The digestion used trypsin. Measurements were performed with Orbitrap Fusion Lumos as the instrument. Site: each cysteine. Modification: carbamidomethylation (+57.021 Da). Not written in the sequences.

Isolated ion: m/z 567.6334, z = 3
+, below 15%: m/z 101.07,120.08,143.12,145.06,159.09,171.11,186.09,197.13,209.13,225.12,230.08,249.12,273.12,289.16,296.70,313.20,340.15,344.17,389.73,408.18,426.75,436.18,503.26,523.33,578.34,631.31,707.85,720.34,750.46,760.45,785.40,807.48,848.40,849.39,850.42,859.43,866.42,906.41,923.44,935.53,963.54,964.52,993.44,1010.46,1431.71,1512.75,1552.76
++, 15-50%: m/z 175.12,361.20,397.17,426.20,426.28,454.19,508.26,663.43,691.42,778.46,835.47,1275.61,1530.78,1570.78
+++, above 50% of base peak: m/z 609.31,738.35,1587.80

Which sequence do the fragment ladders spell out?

The precursor at m/z 567.6334, charge 3+, has a neutral mass of 1699.878 Da.

Start at 19.018 (water plus a proton) and follow the y series from the C-terminus:
y1 175.12: +156.10 = R
y2 361.20: +186.08 = W
y3 508.26: +147.06 = F
y4 609.31: +101.05 = T
y5 738.35: +129.04 = E
y6 866.42: +128.07 = Q
y7 923.44: +57.02 = G
y8 1010.46: +87.02 = S
y ion 1275.61: +265.15 = a gap that may be H + K (this step gives no order)
y ion 1431.71: +156.10 = R
y ion 1530.78: +99.07 = V
y ion 1587.80: +57.02 = G
From the end of the y ladder to the whole peptide (MH+): 113.09 = L/I

b series, reading in from the N-terminus, initial value a proton (1.007):
b2 171.11: +170.10 = a gap that may be A + V, or G + L/I (this step gives no order)
b4 426.28: +255.17 = a gap that may be R + V (this step gives no order)
b5 523.33: +97.05 = P
b7 691.42: +168.09 = a gap that may be A + P (this step gives no order)
b8 778.46: +87.04 = S
b9 835.47: +57.01 = G
b10 963.54: +128.07 = Q

Putting the steps together: LGVRP<gap 168.09>SGQETFWR. This is not a full sequence. Leu and Ile weigh the same, so both are written L.

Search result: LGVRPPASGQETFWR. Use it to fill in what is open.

- PA: calculated 168.090, observed 168.09
Calculated mass 1699.879 Da; observed 1699.878 Da.

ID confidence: 99%
Assignments:
101.07: imm. Q
120.08: imm. F
143.12: a2
145.06: internal-SG
159.09: imm. W
171.11: b2
175.12: y1
186.09: internal-GQ
249.12: internal-TF
273.12: internal-SGQ
313.20: internal-GVR
344.17: y2-NH3
361.20: y2
389.73: b8²⁺
426.28: b4
508.26: y3
523.33: b5
609.31: y4
663.43: a7
691.42: b7
720.34: y5-H2O
738.35: y5
750.46: a8
760.45: b8-H2O
778.46: b8
785.40: y14-H2O²⁺
807.48: a9
835.47: b9
848.40: y6-H2O
849.39: y6-NH3
866.42: y6
906.41: y7-NH3
923.44: y7
935.53: a10
963.54: b10
993.44: y8-NH3
1010.46: y8
1275.61: y11
1431.71: y12
1512.75: y13-H2O
1530.78: y13
1570.78: y14-NH3
1587.80: y14